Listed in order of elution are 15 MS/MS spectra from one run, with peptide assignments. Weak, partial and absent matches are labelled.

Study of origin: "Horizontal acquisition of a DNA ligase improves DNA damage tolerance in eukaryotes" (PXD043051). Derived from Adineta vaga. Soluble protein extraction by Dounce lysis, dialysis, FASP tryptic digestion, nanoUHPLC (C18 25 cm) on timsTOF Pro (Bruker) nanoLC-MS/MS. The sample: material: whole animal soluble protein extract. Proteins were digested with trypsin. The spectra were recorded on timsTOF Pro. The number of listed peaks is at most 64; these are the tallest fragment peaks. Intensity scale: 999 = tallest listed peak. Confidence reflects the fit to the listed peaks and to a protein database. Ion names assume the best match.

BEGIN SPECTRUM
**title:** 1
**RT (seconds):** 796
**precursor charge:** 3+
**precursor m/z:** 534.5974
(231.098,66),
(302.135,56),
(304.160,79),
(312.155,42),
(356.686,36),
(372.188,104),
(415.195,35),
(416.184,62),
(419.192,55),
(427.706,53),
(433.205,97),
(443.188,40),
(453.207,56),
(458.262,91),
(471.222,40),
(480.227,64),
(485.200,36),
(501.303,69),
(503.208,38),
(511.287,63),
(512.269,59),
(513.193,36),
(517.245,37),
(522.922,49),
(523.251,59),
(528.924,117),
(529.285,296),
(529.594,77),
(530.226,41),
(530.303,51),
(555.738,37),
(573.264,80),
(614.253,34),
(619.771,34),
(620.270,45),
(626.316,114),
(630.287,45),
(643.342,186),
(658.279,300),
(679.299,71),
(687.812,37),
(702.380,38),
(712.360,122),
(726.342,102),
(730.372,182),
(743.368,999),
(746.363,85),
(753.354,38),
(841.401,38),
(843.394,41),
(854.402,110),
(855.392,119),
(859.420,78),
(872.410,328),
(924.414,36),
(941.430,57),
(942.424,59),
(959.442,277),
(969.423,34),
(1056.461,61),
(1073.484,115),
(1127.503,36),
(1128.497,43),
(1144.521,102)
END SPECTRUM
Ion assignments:
- y2 +ER, 304.16
- y3 +E, 433.21
- y5 +T[-18.0106]N, 630.29
- y6 +L, 743.37
- y6^2, 372.19
- y7 +E, 872.41
- y8 +S, 959.44
- y8^2, 480.23
- y9 +N, 1073.48
- y10 +A, 1144.52
- y12^2 +TE, 687.81
- b4, 458.26
- b6 +AN, 643.34
- b7 +S, 730.37
- b8 +E, 859.42
- y3-18, 415.20
- y4-17, 530.23
- y6-17, 726.34
- y7-18, 854.40
- y7-17, 855.39
- y7-18^2, 427.71
- y8-18, 941.43
- y8-17, 942.42
- y8-18^2, 471.22
- y9-17, 1056.46
- y10-17, 1127.50
- y12-17^2, 679.30
- b5-18, 511.29
- b5-17, 512.27
- b6-17, 626.32
- b7-18, 712.36
- b7-18^2, 356.69
- b8-18, 841.40
- a7, 702.38
- precursor-17^3, 528.92
- int(TE), 231.10
- int(TEA), 302.14
- y10-17 M+1, 1128.50
Ranking:
1. KVTEANSELT[-18.0106]NEER (prob. 90%)
Calculated mass: 1600.7693 Da | Precursor mass error: +0.7 ppm | Matched intensity: 71% | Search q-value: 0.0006 | Measured neutral mass: 1600.770 Da

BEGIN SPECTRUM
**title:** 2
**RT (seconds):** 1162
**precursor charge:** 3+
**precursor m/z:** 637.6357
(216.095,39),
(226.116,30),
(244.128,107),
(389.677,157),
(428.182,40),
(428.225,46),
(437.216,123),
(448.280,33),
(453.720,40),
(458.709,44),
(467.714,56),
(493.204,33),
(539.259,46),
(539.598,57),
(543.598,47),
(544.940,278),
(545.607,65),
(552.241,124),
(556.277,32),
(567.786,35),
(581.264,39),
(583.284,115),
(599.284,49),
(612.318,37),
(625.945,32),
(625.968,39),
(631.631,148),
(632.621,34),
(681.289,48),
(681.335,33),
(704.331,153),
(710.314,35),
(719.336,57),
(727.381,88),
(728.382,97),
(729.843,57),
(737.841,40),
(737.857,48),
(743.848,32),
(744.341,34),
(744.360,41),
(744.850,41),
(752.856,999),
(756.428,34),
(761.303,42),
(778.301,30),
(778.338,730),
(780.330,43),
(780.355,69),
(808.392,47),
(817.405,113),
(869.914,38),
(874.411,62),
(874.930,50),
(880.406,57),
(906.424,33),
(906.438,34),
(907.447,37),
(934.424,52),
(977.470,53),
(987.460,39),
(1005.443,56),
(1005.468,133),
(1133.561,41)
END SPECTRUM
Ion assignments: no assignments
Ranking: no peptide assigned
Measured neutral mass: 1909.885 Da

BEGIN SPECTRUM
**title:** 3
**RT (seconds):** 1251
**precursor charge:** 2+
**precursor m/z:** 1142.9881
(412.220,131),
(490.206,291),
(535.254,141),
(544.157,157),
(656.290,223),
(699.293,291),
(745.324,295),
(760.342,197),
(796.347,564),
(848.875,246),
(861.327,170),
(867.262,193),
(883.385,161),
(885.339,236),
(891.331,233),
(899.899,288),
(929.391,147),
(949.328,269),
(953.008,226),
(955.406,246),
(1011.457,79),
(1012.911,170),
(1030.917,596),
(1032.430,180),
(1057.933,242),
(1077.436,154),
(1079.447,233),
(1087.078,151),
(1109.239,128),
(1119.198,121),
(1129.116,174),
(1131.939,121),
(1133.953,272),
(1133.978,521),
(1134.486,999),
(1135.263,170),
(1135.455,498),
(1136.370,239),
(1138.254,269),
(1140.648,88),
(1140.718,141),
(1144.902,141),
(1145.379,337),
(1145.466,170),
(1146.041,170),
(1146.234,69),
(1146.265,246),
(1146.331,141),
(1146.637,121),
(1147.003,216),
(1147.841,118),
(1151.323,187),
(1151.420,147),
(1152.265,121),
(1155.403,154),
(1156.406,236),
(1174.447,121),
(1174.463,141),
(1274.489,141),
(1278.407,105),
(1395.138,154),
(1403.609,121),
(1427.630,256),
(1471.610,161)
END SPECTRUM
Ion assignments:
- y6, 699.29
- y7 +P, 796.35
- y20^2, 1077.44
- b4, 412.22
- b6 +ED, 656.29
- b9 +SDA, 929.39
Ranking:
1. KPADEDSDAEDNKAPHADDEL as its M+3 isotope (prob. 45%)
2. KPADEDSDAEDN[+0.9840]KAPHADDEL as its M+2 isotope (prob. 10%)
3. none of these (prob. 45%)
Deamidation and a 13C precursor both add about 1 Da.
Measured neutral mass: 2283.962 Da (M+3 peak)

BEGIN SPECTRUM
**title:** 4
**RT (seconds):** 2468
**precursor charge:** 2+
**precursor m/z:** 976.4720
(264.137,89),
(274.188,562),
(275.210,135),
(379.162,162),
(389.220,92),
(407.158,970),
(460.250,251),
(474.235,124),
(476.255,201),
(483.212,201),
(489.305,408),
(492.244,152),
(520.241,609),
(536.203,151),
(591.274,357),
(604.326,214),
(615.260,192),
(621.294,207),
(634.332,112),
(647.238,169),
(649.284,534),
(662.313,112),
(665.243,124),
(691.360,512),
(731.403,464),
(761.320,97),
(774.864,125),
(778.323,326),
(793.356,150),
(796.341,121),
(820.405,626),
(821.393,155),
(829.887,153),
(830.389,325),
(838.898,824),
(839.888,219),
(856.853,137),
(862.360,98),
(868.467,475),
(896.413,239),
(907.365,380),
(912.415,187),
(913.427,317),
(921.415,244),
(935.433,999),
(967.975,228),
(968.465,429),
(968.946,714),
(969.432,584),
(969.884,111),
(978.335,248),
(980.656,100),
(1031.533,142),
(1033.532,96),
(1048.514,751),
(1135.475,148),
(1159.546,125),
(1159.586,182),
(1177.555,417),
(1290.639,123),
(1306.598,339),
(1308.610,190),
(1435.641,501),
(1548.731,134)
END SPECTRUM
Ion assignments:
- y2 +VR, 274.19
- y7, 731.40
- y8 +H, 868.47
- y9 +Y, 1031.53
- y10 +Q, 1159.59
- y11 +M, 1290.64
- y15^2, 838.90
- y16^2 +F, 912.42
- b4, 476.26
- b5 +D, 591.27
- b6 +A, 662.31
- b7 +M, 793.36
- b8 +Q, 921.42
- b15^2, 839.89
- y15-18^2, 829.89
- y15-17^2, 830.39
- precursor-17^2, 967.98
Ranking:
1. KFEADAMQYHGE[+14.0157]ISGVR (prob. 75%)
2. none of these (prob. 25%)
Measured neutral mass: 1950.929 Da

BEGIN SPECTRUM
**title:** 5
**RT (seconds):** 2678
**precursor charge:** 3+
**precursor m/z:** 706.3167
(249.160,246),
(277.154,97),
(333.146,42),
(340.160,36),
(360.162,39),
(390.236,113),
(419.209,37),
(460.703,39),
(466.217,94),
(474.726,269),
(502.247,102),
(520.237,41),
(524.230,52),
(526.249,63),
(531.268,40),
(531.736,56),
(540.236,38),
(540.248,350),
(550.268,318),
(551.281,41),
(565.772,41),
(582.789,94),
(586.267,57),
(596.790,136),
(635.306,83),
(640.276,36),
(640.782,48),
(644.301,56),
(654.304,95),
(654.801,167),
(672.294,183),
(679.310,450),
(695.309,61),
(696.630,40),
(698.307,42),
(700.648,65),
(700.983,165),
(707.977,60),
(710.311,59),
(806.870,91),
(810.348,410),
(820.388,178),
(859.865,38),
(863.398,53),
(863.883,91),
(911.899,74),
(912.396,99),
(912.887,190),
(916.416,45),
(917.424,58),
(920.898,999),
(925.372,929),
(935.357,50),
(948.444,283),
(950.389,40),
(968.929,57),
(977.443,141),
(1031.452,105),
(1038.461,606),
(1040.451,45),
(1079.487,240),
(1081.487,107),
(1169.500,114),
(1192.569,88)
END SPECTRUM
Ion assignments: no assignments
Ranking: no peptide assigned
Measured neutral mass: 2115.928 Da

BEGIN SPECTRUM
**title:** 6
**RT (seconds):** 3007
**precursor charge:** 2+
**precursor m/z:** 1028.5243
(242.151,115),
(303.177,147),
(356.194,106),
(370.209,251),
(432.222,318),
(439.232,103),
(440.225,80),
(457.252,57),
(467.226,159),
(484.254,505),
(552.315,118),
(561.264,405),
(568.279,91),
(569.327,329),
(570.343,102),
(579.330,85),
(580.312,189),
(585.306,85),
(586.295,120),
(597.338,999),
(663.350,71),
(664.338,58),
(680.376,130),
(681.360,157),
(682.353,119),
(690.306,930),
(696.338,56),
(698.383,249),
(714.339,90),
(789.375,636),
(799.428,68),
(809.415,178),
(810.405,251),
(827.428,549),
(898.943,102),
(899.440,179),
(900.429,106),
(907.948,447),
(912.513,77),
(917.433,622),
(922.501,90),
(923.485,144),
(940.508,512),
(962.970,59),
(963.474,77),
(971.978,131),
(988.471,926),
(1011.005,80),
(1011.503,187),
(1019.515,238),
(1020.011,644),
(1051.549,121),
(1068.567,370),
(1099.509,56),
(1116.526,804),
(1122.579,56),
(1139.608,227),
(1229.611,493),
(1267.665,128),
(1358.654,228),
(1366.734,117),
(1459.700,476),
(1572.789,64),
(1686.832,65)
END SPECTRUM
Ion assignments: no assignments
Ranking: no peptide assigned
Measured neutral mass: 2055.034 Da

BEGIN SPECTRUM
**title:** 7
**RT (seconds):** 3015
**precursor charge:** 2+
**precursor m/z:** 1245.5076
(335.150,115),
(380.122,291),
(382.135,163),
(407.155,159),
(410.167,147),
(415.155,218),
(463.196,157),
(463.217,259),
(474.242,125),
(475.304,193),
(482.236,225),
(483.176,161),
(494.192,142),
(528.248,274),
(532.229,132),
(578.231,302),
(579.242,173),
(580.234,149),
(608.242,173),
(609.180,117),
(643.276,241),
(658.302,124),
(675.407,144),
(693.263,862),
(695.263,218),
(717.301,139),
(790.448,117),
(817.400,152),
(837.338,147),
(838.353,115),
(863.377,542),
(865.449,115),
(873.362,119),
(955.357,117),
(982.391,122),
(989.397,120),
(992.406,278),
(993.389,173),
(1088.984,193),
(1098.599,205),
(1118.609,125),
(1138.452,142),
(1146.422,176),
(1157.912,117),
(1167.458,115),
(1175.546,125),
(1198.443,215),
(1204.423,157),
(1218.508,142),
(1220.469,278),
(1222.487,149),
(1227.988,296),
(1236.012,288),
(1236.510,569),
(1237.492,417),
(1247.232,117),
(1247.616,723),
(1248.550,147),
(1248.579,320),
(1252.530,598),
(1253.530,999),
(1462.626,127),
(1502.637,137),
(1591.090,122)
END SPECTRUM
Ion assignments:
- y2 +C[+57.0215]R, 335.15
- y3 +Q, 463.22
- y4 +N[+0.9840], 578.23
- y5 +D, 693.26
- y7 +AV, 863.38
- y8 +E, 992.41
- y10 +PY, 1252.53
- y12 +SY, 1502.64
- b4, 415.16
- b5 +I, 528.25
- b6 +D, 643.28
- b8 +TE, 873.36
- y9-17, 1138.45
- b11-18, 1220.47
- precursor-18^2, 1236.51
Ranking:
1. ENNGIDTEDSYPYEAVDN[+0.9840]QC[+57.0215]R (prob. 90%)
2. ENNGIDTEDSYPYEAVDNQ[+0.9840]C[+57.0215]R (prob. 10%)
Too few site-determining ions to place the modification firmly.
Calculated mass: 2488.9925 Da | Precursor mass error: +3.3 ppm | Matched intensity: 34% | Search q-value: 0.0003 | Measured neutral mass: 2489.001 Da

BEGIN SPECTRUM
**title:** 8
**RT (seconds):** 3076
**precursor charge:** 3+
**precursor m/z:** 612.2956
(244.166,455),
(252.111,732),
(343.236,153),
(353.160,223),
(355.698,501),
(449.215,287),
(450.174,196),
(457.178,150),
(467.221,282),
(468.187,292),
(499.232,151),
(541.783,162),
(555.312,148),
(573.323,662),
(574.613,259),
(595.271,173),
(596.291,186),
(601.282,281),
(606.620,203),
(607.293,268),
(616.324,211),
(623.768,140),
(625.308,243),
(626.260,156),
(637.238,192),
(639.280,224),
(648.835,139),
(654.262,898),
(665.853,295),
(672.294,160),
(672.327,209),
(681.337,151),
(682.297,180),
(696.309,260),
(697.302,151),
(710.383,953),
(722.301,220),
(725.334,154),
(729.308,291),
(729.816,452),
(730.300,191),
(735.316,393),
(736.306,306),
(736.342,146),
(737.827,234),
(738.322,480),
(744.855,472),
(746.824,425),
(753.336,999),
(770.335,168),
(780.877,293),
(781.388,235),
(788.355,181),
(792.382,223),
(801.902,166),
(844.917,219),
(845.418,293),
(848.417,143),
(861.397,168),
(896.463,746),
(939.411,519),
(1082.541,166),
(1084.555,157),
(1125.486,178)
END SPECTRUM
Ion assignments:
- y2 +PK, 244.17
- y3 +V, 343.24
- y5 +ET, 573.32
- y6 +H, 710.38
- y6^2, 355.70
- y7 +W, 896.46
- y8 +W, 1082.54
- y8^2, 541.78
- y12^2, 792.38
- b2 +NH, 252.11
- b3 +T, 353.16
- b4 +D, 468.19
- b5 +W, 654.26
- b6 +V, 753.34
- b7 +W, 939.41
- b8 +W, 1125.49
- b10^2 +HE, 696.31
- b11^2 +T, 746.82
- y5-18, 555.31
- b4-18, 450.17
- b5-17, 637.24
- b6-18, 735.32
- b6-17, 736.31
- b11-18^2, 737.83
- b11-17^2, 738.32
- a6, 725.33
- precursor-17^3, 606.62
Ranking:
1. NHTDWVWWHETVPK (prob. 75%)
2. none of these (prob. 25%)
Measured neutral mass: 1833.865 Da

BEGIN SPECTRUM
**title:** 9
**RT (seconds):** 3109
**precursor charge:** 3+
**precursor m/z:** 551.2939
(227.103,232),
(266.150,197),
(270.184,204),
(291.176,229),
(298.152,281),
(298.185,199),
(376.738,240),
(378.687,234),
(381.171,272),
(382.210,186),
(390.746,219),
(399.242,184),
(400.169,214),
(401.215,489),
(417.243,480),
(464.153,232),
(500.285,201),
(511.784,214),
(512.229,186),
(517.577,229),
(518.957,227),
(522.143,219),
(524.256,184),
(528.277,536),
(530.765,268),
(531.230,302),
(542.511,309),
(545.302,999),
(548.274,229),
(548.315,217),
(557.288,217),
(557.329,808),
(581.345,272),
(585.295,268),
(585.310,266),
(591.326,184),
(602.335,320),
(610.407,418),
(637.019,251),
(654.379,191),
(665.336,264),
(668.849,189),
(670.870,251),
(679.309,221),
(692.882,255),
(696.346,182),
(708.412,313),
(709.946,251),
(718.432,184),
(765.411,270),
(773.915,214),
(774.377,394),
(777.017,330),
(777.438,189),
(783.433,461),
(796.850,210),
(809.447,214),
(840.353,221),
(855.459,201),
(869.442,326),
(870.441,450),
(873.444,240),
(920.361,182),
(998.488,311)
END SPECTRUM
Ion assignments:
- y3 +EIR, 417.24
- y4 +Q, 545.30
- y5 +G, 602.34
- y8 +GD[-18.0106]L, 869.44
- y9 +E, 998.49
- y10^2 +P, 548.27
- b5, 557.33
- b6 +P, 654.38
- b7 +E, 783.43
- y4-17, 528.28
- y5-17, 585.30
- y14-18^2, 773.92
- b7-18, 765.41
Ranking:
1. SDIKLPEGD[-18.0106]LGQEIR (prob. 35%)
2. none of these (prob. 65%)
Measured neutral mass: 1650.860 Da

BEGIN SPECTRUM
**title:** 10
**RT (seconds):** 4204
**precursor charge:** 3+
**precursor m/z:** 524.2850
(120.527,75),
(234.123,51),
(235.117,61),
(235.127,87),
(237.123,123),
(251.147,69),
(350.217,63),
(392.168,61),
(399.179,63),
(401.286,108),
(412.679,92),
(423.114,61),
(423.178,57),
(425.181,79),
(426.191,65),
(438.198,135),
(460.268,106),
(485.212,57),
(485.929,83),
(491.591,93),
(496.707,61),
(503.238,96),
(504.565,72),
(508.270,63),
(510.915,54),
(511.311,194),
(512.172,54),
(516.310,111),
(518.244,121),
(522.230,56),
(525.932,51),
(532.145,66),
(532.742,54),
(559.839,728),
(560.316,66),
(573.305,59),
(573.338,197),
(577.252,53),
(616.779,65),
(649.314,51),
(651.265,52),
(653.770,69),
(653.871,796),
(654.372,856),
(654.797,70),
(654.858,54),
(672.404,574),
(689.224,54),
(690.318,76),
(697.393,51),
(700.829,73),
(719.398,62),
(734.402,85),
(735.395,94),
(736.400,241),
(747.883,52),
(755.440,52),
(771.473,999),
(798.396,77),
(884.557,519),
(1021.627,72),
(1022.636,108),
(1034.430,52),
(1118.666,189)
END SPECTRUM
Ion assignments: no assignments
Ranking: no reliable match
Measured neutral mass: 1569.833 Da

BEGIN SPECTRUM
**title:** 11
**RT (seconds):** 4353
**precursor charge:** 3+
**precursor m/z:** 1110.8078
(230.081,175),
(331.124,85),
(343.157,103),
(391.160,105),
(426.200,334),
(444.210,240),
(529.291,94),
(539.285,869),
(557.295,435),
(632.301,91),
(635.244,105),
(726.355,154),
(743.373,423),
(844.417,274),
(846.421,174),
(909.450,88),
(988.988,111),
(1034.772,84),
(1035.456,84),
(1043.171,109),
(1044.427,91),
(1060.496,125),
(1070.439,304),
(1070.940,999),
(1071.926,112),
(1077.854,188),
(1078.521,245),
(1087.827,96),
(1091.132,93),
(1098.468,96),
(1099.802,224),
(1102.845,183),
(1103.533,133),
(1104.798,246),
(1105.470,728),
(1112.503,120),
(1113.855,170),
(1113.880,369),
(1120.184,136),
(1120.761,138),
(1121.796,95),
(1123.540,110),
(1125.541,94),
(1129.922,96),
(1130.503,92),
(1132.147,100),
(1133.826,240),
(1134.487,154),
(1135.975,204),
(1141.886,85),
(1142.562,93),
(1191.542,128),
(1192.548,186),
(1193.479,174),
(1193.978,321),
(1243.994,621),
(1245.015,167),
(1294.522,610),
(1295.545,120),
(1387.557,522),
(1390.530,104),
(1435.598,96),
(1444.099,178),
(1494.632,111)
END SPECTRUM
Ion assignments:
- y5, 635.24
- y19^2, 1070.44
- y20^2 +M, 1135.98
- y21^2 +D, 1193.48
- y22^2 +T, 1243.99
- y23^2 +T, 1294.52
- y24^2 +W, 1387.56
- y25^2 +L, 1444.10
- y26^2 +T, 1494.63
- b2 +DN, 230.08
- b3 +L, 343.16
- b4 +T, 444.21
- b5 +L, 557.30
- b6 +W, 743.37
- b7 +T, 844.42
- b9 +TD, 1060.50
- b10 +M, 1191.54
- y25-17^2, 1435.60
- b4-18, 426.20
- b5-18, 539.29
- b6-17, 726.36
- precursor-18^3, 1104.80
- b10 M+1, 1192.55
- y21^2 M+1, 1193.98
Ranking:
1. DNLTLWTTDMPGDNDNAHNEVQDVDDEQ[+0.9840]K (prob. 30%)
2. DNLTLWTTDMPGDNDNAHN[+0.9840]EVQDVDDEQK (prob. 15%)
3. DNLTLWTTDMPGDNDN[+0.9840]AHNEVQDVDDEQK (prob. 15%)
4. DNLTLWTTDMPGDN[+0.9840]DNAHNEVQDVDDEQK (prob. 10%)
5. none of these (prob. 30%)
Too few site-determining ions to place the modification firmly.
Measured neutral mass: 3329.402 Da

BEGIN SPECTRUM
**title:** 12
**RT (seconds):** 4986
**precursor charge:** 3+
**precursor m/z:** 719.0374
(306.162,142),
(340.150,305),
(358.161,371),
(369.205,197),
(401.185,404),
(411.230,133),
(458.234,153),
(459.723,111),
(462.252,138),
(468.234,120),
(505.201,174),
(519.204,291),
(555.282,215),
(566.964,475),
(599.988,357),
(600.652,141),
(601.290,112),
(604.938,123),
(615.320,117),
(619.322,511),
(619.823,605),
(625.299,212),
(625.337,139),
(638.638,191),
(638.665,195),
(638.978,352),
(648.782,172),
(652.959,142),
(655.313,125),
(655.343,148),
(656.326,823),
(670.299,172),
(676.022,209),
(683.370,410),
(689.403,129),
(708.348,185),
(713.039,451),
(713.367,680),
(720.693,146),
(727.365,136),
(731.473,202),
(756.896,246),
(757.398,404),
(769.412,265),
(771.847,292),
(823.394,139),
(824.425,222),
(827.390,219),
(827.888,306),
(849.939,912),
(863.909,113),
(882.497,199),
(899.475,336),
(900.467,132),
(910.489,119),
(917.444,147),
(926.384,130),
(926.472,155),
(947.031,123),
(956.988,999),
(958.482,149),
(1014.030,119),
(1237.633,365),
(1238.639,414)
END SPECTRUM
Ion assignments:
- y2 +H[+57.0215]R, 369.21
- y3 +W, 555.28
- y4 +T, 656.33
- y5 +L, 769.41
- y6 +I, 882.50
- y9 +PEE, 1237.63
- y9^2, 619.32
- y10^2 +K, 683.37
- y11^2 +F, 756.90
- y12^2 +W, 849.94
- y13^2 +V, 899.48
- y13^3, 599.99
- y14^2 +D, 956.99
- y15^3 +I, 676.02
- b3 +EID, 358.16
- b3-18, 340.15
- b5-18, 625.30
- b7-18, 900.47
- precursor-18^3, 713.04
- precursor-17^3, 713.37
- int(DVW), 401.19
- int(WFK), 462.25
- y9^2 M+1, 619.82
- y11^2 M+1, 757.40
- y9 M+1, 1238.64
Ranking:
1. EIDVWFKPEEILTWH[+57.0215]R (prob. 75%)
2. none of these (prob. 25%)
Measured neutral mass: 2154.090 Da

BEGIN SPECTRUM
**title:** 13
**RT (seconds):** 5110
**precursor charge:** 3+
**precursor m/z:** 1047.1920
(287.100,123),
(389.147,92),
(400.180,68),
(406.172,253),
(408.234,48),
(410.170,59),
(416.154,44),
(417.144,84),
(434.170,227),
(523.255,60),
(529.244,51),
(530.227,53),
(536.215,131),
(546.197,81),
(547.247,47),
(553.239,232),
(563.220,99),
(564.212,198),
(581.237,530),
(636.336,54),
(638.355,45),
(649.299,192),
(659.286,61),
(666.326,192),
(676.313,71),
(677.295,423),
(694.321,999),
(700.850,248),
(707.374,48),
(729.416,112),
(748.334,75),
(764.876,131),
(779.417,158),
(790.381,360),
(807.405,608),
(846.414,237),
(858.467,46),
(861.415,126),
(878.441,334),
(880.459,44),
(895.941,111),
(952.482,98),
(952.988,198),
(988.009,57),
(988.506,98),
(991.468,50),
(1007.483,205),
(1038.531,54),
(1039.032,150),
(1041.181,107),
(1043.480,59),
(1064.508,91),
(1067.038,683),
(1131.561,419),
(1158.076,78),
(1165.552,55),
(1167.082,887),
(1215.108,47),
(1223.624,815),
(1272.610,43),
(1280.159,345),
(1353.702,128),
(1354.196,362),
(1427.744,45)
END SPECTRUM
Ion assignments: no assignments
Ranking: unidentified
Measured neutral mass: 3138.554 Da

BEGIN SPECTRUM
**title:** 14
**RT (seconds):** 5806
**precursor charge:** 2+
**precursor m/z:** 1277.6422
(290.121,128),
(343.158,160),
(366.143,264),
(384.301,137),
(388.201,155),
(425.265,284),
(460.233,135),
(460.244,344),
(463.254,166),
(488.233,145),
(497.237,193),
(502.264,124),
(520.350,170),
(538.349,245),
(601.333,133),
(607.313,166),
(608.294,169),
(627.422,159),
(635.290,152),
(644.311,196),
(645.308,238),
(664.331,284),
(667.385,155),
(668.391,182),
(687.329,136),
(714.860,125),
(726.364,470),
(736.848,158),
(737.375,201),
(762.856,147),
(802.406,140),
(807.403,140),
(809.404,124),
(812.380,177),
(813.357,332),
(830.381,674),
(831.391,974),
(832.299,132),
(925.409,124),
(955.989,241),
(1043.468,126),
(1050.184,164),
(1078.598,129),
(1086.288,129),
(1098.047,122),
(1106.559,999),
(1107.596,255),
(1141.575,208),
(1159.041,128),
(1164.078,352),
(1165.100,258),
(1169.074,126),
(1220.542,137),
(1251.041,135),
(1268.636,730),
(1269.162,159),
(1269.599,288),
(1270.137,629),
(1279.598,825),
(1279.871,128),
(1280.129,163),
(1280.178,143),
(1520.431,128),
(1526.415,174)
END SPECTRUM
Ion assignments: no assignments
Ranking: unassigned
Measured neutral mass: 2553.270 Da

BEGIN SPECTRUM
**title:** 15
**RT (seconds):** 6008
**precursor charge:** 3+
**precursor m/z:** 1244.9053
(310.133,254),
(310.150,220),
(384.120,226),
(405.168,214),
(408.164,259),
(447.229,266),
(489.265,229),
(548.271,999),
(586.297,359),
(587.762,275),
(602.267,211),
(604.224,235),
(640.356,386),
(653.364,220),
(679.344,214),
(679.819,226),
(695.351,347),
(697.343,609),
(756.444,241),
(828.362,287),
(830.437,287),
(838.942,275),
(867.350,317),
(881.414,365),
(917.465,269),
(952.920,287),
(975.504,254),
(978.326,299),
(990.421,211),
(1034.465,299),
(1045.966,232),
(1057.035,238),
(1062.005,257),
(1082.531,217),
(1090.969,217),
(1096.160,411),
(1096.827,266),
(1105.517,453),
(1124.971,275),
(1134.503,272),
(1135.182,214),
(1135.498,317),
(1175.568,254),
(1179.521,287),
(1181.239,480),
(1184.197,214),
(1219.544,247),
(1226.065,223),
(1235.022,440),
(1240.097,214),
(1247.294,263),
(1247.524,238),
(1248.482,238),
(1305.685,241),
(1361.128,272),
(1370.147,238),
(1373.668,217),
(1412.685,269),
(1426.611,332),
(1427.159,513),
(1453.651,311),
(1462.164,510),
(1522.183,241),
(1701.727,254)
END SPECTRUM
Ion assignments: no assignments
Ranking: no reliable match
Measured neutral mass: 3731.694 Da